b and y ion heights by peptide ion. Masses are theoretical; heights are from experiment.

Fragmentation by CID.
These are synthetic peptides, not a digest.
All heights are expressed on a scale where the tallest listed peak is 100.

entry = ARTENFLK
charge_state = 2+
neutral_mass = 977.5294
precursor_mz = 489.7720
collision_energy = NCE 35
Ion m/z	Abund	label
147.113	10	y1
228.146	2	b2
260.197	8	y2
261.158	2	y4++
286.643	1	b5++
329.193	2	b3
360.177	8	b6++
376.203	1	y6++
407.265	6	y3
416.719	3	b7++
454.253	1	y7++
458.236	17	b4
521.308	12	y4
572.279	15	b5
650.351	1	y5
719.347	74	b6
751.398	11	y6
832.431	100	b7
907.500	1	y7

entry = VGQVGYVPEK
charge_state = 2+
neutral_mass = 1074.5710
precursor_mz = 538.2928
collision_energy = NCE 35
Ion m/z	Abund	label
157.097	1	b2
276.155	1	y2
285.156	30	b3
318.174	1	y5++
346.684	1	y6++
373.208	47	y3
384.224	28	b4
396.219	1	y7++
441.246	6	b5
460.248	18	y8++
472.277	21	y4
488.759	3	y9++
604.309	10	b6
635.340	15	y5
692.361	100	y6
703.377	32	b7
791.430	42	y7
800.430	1	b8
919.488	2	y8
929.473	4	b9
976.510	7	y9

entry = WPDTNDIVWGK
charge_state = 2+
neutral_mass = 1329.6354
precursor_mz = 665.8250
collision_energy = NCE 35
Ion m/z	Abund	label
204.134	19	y2
284.139	9	b2
390.214	82	y3
399.166	6	b3
416.222	1	y7++
466.745	1	y8++
489.282	47	y4
500.214	5	b4
524.259	2	y9++
572.785	100	y10++
602.366	36	y5
614.257	2	b5
717.393	16	y6
729.284	21	b6
831.436	26	y7
842.368	5	b7
932.484	61	y8
941.436	20	b8
1047.510	66	y9
1127.516	13	b9
1144.563	79	y10
1184.537	8	b10

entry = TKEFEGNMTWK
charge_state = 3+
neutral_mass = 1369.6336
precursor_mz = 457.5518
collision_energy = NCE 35
Ion m/z	Abund	label
147.113	7	y1
167.100	1	y2++
180.100	1	b3++
217.624	2	y3++
230.150	17	b2
253.634	1	b4++
283.144	16	y4++
318.155	64	b5++
333.192	24	y2
340.165	20	y5++
346.666	17	b6++
359.193	10	b3
368.676	27	y6++
403.688	26	b7++
433.197	13	y7++
434.240	100	y3
469.208	18	b8++
506.261	22	b4
506.731	22	y8++
519.732	6	b9++
565.280	65	y4
571.253	18	y9++
612.771	7	b10++
635.300	37	y10++
635.304	37	b5
679.323	15	y5
692.325	12	b6
736.345	38	y6
806.368	13	b7
865.387	1	y7
937.408	1	b8
1038.456	1	b9
1141.498	1	y9

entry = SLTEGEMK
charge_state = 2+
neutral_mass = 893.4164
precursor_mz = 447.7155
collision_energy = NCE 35
Ion m/z	Abund	label
147.113	1	y1
201.123	23	b2
278.153	5	y2
297.134	1	y5++
302.171	4	b3
347.657	7	y6++
407.196	1	y3
431.214	3	b4
464.217	6	y4
488.235	1	b5
593.260	9	y5
617.278	1	b6
694.308	100	y6
748.318	2	b7
807.392	1	y7

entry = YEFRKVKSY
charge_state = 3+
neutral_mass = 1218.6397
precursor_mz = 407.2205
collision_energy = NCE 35
Ion m/z	Abund	label
182.081	7	y1
199.108	1	y3++
248.642	1	y4++
269.113	3	y2
293.113	10	b2
298.645	1	b4++
312.689	1	y5++
362.692	1	b5++
397.208	4	y3
412.227	1	b6++
440.182	1	b3
464.274	67	y7++
476.274	12	b7++
496.277	3	y4
519.790	15	b8++
528.795	100	y8++
596.283	1	b4
624.372	1	y5
724.378	1	b5
780.473	1	y6
823.446	1	b6
951.541	1	b7

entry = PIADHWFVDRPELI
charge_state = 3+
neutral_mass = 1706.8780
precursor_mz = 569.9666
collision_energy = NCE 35
Ion m/z	Abund	label
211.144	5	b2
245.186	3	y2
267.637	2	b5++
282.181	2	b3
314.195	1	y5++
360.677	26	b6++
374.229	1	y3
397.208	5	b4
421.243	3	y7++
434.211	22	b7++
471.281	9	y4
483.745	9	b8++
494.777	7	y8++
534.267	37	b5
587.816	4	y9++
619.309	11	b10++
627.382	9	y5
656.346	9	y10++
667.836	2	b11++
713.859	3	y11++
720.346	6	b6
732.357	37	b12++
742.409	26	y6
749.378	50	y12++
788.899	100	b13++
805.920	32	y13++
841.478	37	y7
867.415	3	b7
966.483	1	b8
988.546	27	y8
1081.510	1	b9
1174.625	2	y9
1237.611	1	b10

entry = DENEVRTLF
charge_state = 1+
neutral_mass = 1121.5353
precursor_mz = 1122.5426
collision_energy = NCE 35
Ion m/z	Abund	label
359.120	1	b3
380.218	1	y3
488.162	5	b4
536.319	2	y4
587.231	2	b5
635.388	39	y5
743.332	10	b6
764.430	3	y6
844.380	6	b7
878.473	38	y7
957.464	51	b8
1007.516	100	y8

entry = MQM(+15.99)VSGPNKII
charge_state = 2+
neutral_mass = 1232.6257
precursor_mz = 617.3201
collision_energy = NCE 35
Ion m/z	Abund	label
245.186	4	y2
260.106	5	b2
292.692	1	y5++
321.203	1	y6++
364.719	1	y7++
373.281	5	y3
407.142	4	b3
414.253	1	y8++
487.771	1	y9++
495.231	16	b9++
506.210	12	b4
551.773	100	b10++
551.800	100	y10++
584.377	3	y5
593.242	7	b5
641.398	7	y6
650.264	2	b6
728.430	9	y7
747.316	1	b7
827.499	3	y8
861.359	4	b8
974.534	8	y9
989.454	14	b9
1102.538	4	b10
1102.593	4	y10

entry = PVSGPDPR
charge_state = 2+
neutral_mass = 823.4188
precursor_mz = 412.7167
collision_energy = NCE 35
Ion m/z	Abund	label
175.119	6	y1
197.128	5	b2
271.140	4	y5++
272.172	100	y2
284.160	3	b3
341.182	4	b4
387.199	3	y3
438.235	2	b5
541.273	3	y5
553.262	97	b6
628.305	14	y6
650.314	2	b7
727.373	3	y7

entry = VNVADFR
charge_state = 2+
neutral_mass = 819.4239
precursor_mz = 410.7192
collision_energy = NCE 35
Ion m/z	Abund	label
175.119	2	y1
214.119	73	b2
254.629	1	y4++
304.164	4	y5++
313.187	45	b3
322.187	32	y2
361.185	4	y6++
384.224	10	b4
437.214	40	y3
499.251	14	b5
508.251	100	y4
607.320	98	y5
646.320	1	b6
721.363	10	y6